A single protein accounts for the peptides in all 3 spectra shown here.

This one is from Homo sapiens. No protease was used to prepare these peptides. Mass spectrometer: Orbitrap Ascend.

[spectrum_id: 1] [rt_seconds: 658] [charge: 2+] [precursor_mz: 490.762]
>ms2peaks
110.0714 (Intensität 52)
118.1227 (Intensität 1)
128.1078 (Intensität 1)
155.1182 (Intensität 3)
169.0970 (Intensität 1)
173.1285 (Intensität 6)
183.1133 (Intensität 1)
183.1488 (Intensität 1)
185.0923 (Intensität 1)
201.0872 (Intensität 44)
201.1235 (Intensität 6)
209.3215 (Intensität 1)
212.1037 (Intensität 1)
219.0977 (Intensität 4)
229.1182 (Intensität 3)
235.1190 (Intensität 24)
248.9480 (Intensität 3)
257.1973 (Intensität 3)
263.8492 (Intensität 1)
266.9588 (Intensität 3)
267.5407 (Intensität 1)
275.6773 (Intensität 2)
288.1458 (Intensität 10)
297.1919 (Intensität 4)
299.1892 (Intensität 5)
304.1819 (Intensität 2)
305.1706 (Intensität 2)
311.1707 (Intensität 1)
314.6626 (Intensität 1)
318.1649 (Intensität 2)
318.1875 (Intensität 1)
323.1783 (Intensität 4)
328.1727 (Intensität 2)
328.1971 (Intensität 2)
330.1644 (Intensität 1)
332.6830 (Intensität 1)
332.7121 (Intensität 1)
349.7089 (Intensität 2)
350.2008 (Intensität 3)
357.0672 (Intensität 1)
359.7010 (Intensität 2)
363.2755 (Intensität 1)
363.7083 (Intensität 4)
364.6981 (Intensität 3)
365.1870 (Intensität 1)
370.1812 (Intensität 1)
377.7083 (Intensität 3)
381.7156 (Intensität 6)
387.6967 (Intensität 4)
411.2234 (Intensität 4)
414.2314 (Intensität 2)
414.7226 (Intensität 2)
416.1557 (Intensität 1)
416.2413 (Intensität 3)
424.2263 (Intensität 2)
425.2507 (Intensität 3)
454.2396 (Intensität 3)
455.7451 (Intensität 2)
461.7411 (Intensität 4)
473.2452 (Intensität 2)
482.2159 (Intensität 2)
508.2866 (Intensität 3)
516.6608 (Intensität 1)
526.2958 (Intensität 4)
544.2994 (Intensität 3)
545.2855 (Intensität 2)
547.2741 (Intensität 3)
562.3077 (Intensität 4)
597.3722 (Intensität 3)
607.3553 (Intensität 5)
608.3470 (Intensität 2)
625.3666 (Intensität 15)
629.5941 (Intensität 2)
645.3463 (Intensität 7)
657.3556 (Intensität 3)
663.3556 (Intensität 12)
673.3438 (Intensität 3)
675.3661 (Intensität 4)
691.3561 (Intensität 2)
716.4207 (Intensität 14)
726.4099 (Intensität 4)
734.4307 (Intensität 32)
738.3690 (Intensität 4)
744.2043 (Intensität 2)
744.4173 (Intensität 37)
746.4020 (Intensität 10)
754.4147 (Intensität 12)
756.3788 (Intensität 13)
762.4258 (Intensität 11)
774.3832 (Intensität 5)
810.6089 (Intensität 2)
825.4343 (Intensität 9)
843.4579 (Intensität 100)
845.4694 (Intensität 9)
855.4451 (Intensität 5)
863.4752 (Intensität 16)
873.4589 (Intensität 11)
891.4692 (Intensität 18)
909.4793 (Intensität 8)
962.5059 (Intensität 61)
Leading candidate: HPAKQTVEA
Probability: 0.99
Interpreted peaks: 110.0714 immonium H, 169.0970 internal PA, 173.1285 internal TV-CO, 183.1133 internal TV-H2O, 201.0872 y2-H2O, 201.1235 internal TV, 219.0977 y2, 229.1182 internal VE, 235.1190 b2, 288.1458 b3-H2O, 297.1919 internal PAK, 318.1649 y3, 323.1783 b6-H2O++, 328.1971 internal AKQ, 330.1644 internal TVE, 364.6981 y7-H2O++, 381.7156 b7++, 416.2413 b4-H2O, 425.2507 internal PAKQ, 526.2958 internal PAKQT, 544.2994 b5-H2O, 545.2855 b5-NH3, 547.2741 y5, 562.3077 b5, 625.3666 internal PAKQTV, 645.3463 b6-H2O, 657.3556 y6-H2O, 663.3556 b6, 675.3661 y6, 734.4307 a7, 744.4173 b7-H2O, 746.4020 y7, 762.4258 b7, 843.4579 y8, 863.4752 a8, 873.4589 b8-H2O, 891.4692 b8

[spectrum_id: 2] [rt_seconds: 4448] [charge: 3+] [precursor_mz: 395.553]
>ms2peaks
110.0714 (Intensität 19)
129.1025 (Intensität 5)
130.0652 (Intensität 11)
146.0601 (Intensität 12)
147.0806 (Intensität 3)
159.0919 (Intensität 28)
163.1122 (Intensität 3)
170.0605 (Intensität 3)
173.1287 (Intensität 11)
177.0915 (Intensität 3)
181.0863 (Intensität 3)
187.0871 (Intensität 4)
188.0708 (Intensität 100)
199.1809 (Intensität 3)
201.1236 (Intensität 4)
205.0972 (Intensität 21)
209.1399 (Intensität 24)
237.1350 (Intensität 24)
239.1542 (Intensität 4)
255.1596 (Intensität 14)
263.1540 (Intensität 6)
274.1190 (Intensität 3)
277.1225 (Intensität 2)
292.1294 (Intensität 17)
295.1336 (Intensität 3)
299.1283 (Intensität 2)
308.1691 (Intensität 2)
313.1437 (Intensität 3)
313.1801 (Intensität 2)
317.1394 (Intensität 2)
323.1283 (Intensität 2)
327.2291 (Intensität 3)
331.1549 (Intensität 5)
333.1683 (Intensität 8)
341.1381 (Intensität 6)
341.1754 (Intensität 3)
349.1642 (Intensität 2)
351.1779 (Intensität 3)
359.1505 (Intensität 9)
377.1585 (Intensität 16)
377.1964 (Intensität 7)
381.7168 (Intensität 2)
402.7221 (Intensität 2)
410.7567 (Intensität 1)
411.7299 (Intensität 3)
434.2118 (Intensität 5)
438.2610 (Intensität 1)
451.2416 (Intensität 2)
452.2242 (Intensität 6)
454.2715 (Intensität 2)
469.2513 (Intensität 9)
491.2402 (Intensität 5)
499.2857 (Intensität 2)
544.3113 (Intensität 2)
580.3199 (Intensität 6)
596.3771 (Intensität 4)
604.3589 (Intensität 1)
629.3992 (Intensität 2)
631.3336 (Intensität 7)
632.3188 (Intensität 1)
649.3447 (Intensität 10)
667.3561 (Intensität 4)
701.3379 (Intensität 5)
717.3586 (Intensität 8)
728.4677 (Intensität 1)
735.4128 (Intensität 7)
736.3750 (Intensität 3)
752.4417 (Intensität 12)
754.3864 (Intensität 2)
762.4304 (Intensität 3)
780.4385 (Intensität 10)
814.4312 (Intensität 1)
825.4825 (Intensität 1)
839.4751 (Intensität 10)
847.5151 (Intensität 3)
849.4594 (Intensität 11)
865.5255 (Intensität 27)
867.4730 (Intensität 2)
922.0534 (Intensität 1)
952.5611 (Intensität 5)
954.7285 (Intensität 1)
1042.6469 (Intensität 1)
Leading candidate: HVNTKSLISW
Probability: 0.99
Interpreted peaks: 110.0714 immonium H, 159.0919 immonium W, 187.0871 y1-H2O, 205.0972 y1, 209.1399 a2, 237.1350 b2, 274.1190 y2-H2O, 292.1294 y2, 333.1683 b3-H2O, 351.1779 b3, 381.7168 b7-H2O++, 434.2118 b4-H2O, 438.2610 b8-H2O++, 452.2242 b4, 580.3199 b5, 649.3447 b6-H2O, 667.3561 b6, 752.4417 a7, 762.4304 b7-H2O, 780.4385 b7

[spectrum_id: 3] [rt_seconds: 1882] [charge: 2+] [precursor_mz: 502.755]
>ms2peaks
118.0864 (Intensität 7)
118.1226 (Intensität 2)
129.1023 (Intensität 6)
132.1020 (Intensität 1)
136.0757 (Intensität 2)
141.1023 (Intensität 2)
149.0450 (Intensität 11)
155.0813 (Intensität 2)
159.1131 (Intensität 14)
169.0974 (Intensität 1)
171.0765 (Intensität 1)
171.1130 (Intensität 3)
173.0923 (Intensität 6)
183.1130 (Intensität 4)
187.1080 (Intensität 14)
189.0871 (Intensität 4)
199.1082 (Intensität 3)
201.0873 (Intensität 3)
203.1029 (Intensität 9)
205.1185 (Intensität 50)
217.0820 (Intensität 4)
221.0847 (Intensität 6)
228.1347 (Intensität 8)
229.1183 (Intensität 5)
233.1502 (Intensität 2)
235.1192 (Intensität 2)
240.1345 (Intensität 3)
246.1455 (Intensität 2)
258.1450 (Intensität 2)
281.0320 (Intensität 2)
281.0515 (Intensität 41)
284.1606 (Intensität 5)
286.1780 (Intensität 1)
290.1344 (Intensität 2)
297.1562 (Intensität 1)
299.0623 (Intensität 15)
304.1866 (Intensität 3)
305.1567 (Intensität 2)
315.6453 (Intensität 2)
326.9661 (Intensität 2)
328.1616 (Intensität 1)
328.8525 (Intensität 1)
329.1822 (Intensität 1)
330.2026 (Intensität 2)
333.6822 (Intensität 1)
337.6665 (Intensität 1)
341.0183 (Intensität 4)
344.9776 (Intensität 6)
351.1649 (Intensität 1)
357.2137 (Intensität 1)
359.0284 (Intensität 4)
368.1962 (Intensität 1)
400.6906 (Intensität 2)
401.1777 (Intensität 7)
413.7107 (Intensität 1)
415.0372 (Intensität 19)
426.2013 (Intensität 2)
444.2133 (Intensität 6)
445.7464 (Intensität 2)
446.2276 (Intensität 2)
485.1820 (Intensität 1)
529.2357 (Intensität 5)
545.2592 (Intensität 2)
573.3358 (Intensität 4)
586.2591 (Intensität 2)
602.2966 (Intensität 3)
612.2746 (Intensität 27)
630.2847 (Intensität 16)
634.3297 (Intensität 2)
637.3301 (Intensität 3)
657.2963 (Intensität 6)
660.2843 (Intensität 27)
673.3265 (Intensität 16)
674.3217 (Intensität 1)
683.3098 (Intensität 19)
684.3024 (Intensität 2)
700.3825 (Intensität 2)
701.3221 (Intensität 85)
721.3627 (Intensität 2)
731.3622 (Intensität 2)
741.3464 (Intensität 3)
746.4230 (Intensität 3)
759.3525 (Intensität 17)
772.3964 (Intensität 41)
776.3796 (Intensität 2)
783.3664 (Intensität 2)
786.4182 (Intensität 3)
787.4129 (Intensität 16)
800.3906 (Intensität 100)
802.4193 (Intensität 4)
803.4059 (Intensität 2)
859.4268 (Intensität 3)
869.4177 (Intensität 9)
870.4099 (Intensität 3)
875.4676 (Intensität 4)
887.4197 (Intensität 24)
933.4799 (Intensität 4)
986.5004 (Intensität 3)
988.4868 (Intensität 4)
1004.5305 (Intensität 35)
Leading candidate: REDQTAVSV
Probability: 0.99
Interpreted peaks: 118.0864 y1, 155.0813 internal TA-H2O, 171.1130 internal AV, 173.0923 internal TA, 187.1080 y2-H2O, 205.1185 y2, 240.1345 internal AVS-H2O, 258.1450 internal AVS, 286.1780 y3-H2O, 304.1866 y3, 315.6453 b5++, 351.1649 b6++, 357.2137 y4-H2O, 401.1777 b3, 444.2133 b8++, 529.2357 b4, 612.2746 b5-H2O, 630.2847 b5, 673.3265 a6, 683.3098 b6-H2O, 701.3221 b6, 772.3964 a7, 783.3664 b7-NH3, 800.3906 b7, 859.4268 a8, 869.4177 b8-H2O, 887.4197 b8

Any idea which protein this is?
Microtubule-actin cross-linking factor 1, isoforms 1/2/3/4/5 (MACF1, Q9UPN3).